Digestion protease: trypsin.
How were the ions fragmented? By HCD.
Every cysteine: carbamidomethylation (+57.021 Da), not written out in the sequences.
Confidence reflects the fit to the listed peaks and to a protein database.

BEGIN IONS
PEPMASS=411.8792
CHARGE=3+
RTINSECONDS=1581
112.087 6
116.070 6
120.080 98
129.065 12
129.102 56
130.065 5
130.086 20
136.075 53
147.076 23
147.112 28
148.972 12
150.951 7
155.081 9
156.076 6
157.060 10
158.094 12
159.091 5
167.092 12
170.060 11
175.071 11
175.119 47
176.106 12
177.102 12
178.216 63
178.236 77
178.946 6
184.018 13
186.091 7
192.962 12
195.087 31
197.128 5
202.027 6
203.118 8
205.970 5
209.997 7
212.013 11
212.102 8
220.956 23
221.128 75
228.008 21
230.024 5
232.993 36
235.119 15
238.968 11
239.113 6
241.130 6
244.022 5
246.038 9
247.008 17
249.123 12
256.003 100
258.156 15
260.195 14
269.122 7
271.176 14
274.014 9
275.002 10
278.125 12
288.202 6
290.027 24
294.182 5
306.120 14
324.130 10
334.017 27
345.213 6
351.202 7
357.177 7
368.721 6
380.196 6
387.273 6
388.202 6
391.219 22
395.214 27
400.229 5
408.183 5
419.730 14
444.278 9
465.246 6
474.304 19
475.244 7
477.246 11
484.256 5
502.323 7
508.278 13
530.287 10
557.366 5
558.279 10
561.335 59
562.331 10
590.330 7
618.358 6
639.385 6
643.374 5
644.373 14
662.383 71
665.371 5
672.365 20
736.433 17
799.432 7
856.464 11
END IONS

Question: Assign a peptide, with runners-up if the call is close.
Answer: TFEGHTSSVLR (secure, 99%)

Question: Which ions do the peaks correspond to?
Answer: immonium R-NH3 112.087; immonium F 120.080; y1-NH3+ 158.094; y1+ 175.119; a2+ 221.128; b2+ 249.123; y2-NH3+ 271.176; y2+ 288.202; int(EGH-H2O) 306.120; int(EGH) 324.130; y3+ 387.273; y7-H2O++ 391.219; y8-H2O++ 419.730; y4+ 474.304; y9-H2O++ 484.256; y10-NH3++ 558.279; y5+ 561.335; y6-H2O+ 644.373; y6+ 662.383; y8+ 856.464

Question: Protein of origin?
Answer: Protein TORMOZ EMBRYO DEFECTIVE (TOZ, Q9LFE2), residues 578 to 588; number of other genes with the same peptide: 2.

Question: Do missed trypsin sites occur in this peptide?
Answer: Missed cleavages: none.

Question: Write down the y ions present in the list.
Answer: y1, y2, y3, y4, y5, y6 and y8.